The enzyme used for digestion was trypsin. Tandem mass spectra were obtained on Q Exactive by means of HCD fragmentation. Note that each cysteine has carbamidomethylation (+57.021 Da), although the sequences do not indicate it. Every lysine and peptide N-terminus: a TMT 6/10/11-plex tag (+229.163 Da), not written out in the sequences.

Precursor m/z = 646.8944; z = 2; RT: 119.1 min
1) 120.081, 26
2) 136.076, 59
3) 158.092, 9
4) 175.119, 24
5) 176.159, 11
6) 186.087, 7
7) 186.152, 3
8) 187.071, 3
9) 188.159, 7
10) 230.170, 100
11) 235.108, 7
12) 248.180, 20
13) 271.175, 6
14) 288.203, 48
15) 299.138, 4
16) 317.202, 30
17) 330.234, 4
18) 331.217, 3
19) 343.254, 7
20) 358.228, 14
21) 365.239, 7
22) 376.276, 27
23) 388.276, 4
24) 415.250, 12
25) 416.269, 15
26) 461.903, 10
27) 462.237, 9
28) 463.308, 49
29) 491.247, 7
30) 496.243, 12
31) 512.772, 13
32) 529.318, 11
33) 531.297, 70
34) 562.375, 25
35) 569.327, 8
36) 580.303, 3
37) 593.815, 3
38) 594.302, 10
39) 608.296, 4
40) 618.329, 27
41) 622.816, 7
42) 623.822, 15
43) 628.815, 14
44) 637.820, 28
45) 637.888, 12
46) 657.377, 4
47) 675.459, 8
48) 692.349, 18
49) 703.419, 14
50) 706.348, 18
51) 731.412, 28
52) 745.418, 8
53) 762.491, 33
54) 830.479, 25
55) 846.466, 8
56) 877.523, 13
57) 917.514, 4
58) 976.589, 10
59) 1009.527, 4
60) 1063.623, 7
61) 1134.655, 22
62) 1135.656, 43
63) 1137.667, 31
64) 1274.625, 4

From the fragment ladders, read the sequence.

The precursor's neutral mass is 1291.774 Da, given m/z 646.8944 and charge 2+.

For the y series, read from the C-terminus and start from water plus a proton (19.018):
y1 376.276: +357.258 = K(+229.16)
y2 463.308: +87.032 = S
y3 562.375: +99.067 = V
y4 675.459: +113.084 = L/I
y5 762.491: +87.032 = S
y6 877.523: +115.032 = D
y7 976.589: +99.066 = V
Remaining mass between the last y ion and MH+: 316.19 = S with the terminal +229.16

The b ladder begins at 1.007 (a proton) and is read from the N-terminus:
b1 317.202: +316.195 = S with the terminal +229.16
b2 416.269: +99.067 = V
b3 531.297: +115.028 = D
b4 618.329: +87.032 = S
b5 731.412: +113.083 = L/I
b6 830.479: +99.067 = V
b7 917.514: +87.035 = S
From the last b ion to the whole peptide (MH+, less water): 357.26 = K(+229.16)

The peptide that matches is SVDSLVSK, with a calculated mass of 1291.775 Da. Note that the steps do not separate L from I.

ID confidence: 0.99
Peak assignments:
230.170,tag ion
317.202,b1
376.276,y1
388.276,a2
416.269,b2
463.308,y2
531.297,b3
562.375,y3
618.329,b4
637.888,parent-18(2+)
675.459,y4
703.419,a5
731.412,b5
762.491,y5
830.479,b6
877.523,y6
917.514,b7
976.589,y7